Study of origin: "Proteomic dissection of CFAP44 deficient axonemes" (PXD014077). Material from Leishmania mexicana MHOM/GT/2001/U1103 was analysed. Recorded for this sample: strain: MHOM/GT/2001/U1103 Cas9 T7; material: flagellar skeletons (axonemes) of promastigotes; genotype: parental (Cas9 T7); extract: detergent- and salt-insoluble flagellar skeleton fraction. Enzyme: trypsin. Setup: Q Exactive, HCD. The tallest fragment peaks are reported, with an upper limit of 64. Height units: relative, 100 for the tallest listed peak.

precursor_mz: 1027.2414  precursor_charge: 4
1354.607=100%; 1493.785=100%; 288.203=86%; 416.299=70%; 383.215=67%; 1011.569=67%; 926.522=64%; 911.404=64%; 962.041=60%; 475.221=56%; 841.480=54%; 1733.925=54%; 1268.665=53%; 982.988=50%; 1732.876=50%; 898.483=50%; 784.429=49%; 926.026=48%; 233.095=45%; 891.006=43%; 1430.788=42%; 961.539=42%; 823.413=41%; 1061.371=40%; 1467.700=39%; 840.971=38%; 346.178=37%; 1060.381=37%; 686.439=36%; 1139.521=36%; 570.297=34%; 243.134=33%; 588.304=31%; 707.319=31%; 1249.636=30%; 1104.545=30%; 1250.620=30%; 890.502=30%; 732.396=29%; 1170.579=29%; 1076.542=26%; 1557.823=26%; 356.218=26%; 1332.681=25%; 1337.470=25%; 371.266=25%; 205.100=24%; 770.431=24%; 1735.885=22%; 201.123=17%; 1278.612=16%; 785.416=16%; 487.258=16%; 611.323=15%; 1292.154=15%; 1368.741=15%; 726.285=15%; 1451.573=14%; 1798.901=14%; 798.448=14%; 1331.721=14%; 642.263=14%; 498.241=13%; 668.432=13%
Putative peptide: HFNDQC(cam)EEYNLLSGNTGLVFTNNAVQEITSVLDAHR
Confidence: 90%
PTMs: carbamidomethylation on C6; Chemical formula: C176H269N51O61S; Calculated mass: 4104.9236 Da; Share of listed intensity explained: 14%; Bonds covered: 9 of 35; Source protein: 60S acidic ribosomal protein P0 (LMXM_27_1380, E8NHJ8); Protein positions: 78-113; Protein's organism: Leishmania mexicana; Order not fixed by the main ion series: H1-Q5, C6-E8, Y9-N10, L11-V25, Q26-E27, T29-V31, A34-R36
Annotation: {"y3": 383.215, "y4": 498.241, "y5": 611.323, "b5": 642.263, "y8": 898.483, "y9": 1011.569, "b8": 1060.381, "y11": 1268.665, "b10": 1337.470}